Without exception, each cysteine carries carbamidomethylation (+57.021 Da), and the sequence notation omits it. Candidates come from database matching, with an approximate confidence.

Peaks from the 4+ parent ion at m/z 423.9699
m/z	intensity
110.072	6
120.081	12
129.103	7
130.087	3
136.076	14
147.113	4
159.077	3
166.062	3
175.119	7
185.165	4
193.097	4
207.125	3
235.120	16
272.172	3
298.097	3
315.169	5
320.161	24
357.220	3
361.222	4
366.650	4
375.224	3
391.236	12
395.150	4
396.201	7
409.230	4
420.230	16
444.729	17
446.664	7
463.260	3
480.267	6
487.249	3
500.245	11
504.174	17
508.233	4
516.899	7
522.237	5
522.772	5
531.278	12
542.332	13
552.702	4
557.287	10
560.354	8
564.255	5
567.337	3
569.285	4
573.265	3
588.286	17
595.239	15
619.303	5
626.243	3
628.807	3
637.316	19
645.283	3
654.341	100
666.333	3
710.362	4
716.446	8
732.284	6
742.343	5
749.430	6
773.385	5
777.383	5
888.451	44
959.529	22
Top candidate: VGYVVSAEPHPHCLK (0.99)
Modifications: only the fixed ones
Molecular formula: C76H117N21O21S
Share of listed intensity explained: 57%
Bonds covered: 8 of 14
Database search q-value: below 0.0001
Organism: Toxoplasma gondii
Measured neutral mass: 1691.850 Da
Order not shown by the fragments: V1-Y3, S6-E8, C13-L14
Fragment ions:
110.072	6	imm H
120.081	12	none
129.103	7	a(2)
130.087	3	y(1)-NH3
136.076	14	imm Y
147.113	4	y(1)
159.077	3	int. SA
166.062	3	none
175.119	7	none
185.165	4	none
193.097	4	none
207.125	3	int. PH-CO
235.120	16	int. PH
272.172	3	none
298.097	3	int. HC
315.169	5	none
320.161	24	b(3)
357.220	3	none
361.222	4	none
366.650	4	none
375.224	3	none
391.236	12	none
395.150	4	int. PHC
396.201	7	y(6)^2
409.230	4	none
420.230	16	y(3)
444.729	17	y(7)^2
446.664	7	none
463.260	3	none
480.267	6	none
487.249	3	none
500.245	11	y(8)-H2O^2
504.174	17	none
508.233	4	int. PHCL
516.899	7	none
522.237	5	none
522.772	5	none
531.278	12	none
542.332	13	none
552.702	4	none
557.287	10	y(4)
560.354	8	none
564.255	5	none
567.337	3	none
569.285	4	none
573.265	3	none
588.286	17	y(10)^2
595.239	15	none
619.303	5	none
626.243	3	none
628.807	3	none
637.316	19	b(12)^2
645.283	3	none
654.341	100	y(5)
666.333	3	none
710.362	4	none
716.446	8	none
732.284	6	none
742.343	5	int. PHPHCL
749.430	6	none
773.385	5	none
777.383	5	none
888.451	44	y(7)
959.529	22	none

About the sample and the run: Organisms in this study: Homo sapiens and Toxoplasma gondii RH. Sample conditions: strain: RH AP2XII-1 mAID / AP2XI-2 mAID; material: infected human foreskin fibroblast cells; genotype: AP2XII-1 and AP2XI-2 conditional double knockdown (auxin-inducible degron); treatment: indole-3-acetic acid (AP2 depletion); time: 48 h; medium: DMEM with 10% fetal bovine serum. The enzyme used for digestion was trypsin. Acquisition was done on Q Exactive HF.